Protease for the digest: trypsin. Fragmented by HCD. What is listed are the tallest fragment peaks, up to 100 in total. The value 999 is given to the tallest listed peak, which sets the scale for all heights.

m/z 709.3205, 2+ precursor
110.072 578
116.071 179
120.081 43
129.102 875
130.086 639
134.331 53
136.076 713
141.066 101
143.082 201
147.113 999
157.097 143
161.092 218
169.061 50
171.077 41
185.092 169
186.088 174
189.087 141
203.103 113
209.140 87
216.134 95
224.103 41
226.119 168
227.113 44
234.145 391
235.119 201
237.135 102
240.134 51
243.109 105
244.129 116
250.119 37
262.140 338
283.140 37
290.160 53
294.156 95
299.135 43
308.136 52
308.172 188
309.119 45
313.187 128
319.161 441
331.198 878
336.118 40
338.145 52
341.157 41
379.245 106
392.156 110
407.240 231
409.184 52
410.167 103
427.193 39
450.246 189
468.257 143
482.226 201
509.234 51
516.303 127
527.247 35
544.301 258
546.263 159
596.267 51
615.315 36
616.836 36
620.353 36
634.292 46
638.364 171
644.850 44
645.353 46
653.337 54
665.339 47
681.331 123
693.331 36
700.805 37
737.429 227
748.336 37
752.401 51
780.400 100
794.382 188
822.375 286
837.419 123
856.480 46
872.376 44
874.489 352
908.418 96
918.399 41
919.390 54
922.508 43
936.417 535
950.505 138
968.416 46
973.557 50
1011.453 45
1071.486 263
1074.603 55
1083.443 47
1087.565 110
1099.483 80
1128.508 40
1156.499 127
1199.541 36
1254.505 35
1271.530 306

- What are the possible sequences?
  - STNSRFENYGDK - firm

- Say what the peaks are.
  immonium F at 120.081 | y1-H2O at 129.102 | y1-NH3 at 130.086 | immonium Y at 136.076 | y1 at 147.113 | a2 at 161.092 | b2-H2O at 171.077 | b2 at 189.087 | y2-H2O at 244.129 | y2 at 262.140 | y3 at 319.161 | int(YGD) at 336.118 | y4 at 482.226 | b5 at 546.263 | y5 at 596.267 | a6 at 665.339 | b6 at 693.331 | p-NH3^2+ at 700.805 | a7 at 794.382 | b7 at 822.375 | y7 at 872.376 | a8 at 908.418 | b8-H2O at 918.399 | b8-NH3 at 919.390 | b8 at 936.417 | y8-NH3 at 1011.453 | a9 at 1071.486 | b9 at 1099.483 | a10 at 1128.508 | b10 at 1156.499 | b11-NH3 at 1254.505 | b11 at 1271.530
Likely co-fragmented peptide: ANGTTVHVGIHPSK/2 at m/z 709.38, with b2 at 186.088 | y2 at 234.145 | b3 at 243.109 | y3 at 331.198 | y4 at 468.257 | y6 at 638.364 | b7 at 681.331 | y7 at 737.429 | b8 at 780.400 | b9 at 837.419 | y8 at 874.489 | b10 at 950.505 | y9 at 973.557 | y10 at 1074.603 | b11 at 1087.565